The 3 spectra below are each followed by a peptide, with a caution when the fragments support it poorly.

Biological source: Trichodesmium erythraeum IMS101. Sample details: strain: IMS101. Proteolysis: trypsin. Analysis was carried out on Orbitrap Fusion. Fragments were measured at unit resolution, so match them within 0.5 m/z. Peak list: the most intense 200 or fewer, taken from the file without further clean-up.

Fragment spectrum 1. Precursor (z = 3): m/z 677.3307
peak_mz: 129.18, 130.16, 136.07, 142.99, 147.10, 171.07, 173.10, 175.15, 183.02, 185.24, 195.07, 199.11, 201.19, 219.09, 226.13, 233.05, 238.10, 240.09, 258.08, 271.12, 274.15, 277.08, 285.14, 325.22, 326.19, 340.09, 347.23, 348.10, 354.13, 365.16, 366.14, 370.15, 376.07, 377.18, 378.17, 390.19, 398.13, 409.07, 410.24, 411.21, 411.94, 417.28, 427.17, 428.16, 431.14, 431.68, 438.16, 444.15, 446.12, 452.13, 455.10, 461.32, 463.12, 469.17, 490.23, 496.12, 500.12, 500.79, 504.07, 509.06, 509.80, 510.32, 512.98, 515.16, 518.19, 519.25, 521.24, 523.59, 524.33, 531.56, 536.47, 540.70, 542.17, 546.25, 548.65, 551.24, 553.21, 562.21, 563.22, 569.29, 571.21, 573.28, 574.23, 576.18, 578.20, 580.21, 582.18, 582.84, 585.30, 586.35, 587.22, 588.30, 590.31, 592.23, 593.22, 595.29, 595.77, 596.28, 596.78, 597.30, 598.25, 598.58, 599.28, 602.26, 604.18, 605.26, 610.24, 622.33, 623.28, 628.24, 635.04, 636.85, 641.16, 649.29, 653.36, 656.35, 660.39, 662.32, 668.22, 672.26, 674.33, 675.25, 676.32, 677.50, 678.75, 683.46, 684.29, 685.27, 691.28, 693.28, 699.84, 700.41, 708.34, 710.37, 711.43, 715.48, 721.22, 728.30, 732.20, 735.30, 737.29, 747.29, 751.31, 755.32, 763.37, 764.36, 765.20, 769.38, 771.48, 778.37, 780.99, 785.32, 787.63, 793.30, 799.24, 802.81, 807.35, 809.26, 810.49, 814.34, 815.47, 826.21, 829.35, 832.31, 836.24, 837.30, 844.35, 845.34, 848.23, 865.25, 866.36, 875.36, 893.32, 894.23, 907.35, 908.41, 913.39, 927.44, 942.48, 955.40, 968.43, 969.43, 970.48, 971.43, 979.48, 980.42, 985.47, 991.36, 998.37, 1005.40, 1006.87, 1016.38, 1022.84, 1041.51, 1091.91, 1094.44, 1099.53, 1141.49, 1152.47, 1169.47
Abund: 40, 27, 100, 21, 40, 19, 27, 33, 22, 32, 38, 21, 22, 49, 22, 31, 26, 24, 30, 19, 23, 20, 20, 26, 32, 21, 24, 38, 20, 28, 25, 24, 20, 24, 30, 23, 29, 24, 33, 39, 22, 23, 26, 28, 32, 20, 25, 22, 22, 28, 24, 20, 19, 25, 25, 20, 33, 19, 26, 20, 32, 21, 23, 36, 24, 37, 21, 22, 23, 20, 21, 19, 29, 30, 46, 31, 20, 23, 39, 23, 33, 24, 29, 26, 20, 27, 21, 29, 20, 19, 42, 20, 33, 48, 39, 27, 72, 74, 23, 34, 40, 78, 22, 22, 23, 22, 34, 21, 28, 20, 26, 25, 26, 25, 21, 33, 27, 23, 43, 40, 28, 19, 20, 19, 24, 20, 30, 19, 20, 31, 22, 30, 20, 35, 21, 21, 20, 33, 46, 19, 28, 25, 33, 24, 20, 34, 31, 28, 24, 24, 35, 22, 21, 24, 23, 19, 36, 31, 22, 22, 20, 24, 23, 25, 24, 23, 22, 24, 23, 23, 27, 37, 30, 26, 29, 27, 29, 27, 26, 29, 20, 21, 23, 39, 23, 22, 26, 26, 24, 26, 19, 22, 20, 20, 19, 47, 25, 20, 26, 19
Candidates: unknown
Neutral mass: 2028.970 Da

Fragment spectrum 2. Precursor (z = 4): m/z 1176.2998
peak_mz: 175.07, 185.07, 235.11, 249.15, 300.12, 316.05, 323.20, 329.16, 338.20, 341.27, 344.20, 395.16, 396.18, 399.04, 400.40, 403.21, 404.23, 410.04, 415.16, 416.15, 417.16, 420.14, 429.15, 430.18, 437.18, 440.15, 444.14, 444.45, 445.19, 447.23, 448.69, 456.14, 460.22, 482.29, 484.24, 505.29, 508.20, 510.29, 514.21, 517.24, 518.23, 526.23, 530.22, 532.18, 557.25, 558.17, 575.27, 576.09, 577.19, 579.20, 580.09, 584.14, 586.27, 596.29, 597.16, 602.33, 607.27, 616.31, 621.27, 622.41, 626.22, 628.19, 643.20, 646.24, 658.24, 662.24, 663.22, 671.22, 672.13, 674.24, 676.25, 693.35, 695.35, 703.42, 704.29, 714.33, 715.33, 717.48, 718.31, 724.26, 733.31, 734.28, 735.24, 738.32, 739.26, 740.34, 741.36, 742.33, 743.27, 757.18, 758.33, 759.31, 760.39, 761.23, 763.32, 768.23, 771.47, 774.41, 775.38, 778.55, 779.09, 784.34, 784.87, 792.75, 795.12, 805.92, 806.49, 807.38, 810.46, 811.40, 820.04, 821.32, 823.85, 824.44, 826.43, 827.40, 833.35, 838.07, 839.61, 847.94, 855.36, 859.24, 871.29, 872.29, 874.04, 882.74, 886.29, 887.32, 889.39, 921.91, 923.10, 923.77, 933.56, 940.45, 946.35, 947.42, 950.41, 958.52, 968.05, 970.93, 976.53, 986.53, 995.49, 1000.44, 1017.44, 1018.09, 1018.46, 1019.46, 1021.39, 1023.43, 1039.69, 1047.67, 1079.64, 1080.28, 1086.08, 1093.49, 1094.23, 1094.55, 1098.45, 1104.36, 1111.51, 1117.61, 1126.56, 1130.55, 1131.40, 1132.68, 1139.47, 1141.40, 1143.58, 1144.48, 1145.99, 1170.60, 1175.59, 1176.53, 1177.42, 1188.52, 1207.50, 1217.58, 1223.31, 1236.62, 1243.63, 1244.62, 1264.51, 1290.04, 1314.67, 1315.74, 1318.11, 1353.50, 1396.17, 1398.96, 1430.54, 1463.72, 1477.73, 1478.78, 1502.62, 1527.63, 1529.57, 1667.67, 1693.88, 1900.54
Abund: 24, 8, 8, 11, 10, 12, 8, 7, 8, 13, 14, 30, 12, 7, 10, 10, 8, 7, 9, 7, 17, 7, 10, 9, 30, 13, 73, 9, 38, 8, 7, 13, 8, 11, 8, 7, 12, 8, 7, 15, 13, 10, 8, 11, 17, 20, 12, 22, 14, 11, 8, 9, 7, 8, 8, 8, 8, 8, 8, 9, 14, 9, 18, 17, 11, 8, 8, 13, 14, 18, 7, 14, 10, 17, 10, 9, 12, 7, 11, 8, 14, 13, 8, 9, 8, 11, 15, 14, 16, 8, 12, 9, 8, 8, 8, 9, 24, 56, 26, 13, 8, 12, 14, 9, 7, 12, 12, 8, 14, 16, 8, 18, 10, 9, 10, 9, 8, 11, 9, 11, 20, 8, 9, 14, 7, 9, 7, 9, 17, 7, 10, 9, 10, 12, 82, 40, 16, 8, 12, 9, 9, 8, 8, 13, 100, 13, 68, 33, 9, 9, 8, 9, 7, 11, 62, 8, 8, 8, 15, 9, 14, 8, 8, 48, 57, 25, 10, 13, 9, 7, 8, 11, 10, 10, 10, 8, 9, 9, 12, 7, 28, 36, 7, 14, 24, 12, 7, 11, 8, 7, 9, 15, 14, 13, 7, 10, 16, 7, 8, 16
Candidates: unassigned
Neutral mass: 4701.170 Da

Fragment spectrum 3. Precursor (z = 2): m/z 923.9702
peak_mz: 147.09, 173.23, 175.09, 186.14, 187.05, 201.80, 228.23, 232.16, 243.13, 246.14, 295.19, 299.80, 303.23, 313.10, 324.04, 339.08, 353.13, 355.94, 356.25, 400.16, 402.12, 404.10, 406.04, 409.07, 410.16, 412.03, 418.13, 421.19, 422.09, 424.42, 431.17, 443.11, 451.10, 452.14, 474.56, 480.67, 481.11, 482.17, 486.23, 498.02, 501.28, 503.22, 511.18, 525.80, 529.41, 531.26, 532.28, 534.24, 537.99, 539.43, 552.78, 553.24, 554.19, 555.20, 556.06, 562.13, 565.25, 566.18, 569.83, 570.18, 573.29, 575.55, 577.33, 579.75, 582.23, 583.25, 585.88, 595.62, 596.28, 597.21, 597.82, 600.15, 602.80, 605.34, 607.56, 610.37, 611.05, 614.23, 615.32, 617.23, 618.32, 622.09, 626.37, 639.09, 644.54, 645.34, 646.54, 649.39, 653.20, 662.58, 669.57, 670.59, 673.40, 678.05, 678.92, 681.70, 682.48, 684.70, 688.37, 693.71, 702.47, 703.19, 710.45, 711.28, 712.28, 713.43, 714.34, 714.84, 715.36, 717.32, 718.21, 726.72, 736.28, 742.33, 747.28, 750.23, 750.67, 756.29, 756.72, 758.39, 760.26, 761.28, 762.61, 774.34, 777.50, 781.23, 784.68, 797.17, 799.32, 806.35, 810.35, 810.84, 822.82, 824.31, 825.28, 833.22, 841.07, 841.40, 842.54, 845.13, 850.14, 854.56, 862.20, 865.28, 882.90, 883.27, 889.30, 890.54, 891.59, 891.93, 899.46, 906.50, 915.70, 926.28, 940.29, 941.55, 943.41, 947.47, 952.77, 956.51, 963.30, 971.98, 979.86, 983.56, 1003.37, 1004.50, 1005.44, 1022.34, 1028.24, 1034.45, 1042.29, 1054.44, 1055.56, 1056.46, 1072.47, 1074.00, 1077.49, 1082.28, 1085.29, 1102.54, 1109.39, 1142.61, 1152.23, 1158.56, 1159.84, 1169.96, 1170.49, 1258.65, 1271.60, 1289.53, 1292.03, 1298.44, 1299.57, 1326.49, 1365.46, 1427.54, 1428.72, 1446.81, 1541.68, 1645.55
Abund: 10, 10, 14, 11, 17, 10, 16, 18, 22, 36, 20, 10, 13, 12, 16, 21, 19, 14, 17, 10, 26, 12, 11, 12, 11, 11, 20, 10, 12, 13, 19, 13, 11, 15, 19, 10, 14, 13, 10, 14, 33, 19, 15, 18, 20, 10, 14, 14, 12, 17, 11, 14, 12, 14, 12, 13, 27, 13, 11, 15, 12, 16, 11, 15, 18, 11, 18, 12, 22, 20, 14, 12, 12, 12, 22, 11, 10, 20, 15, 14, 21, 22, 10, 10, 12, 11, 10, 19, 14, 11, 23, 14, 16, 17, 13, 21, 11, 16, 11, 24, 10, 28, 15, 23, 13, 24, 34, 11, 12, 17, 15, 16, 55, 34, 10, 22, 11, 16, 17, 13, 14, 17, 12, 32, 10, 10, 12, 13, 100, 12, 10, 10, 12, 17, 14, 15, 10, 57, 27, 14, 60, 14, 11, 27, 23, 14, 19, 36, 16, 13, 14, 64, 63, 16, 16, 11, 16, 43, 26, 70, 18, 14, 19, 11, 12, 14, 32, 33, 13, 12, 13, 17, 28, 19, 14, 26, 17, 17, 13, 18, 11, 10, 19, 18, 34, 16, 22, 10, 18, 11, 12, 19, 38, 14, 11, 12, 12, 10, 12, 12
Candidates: not identified
Neutral mass: 1845.926 Da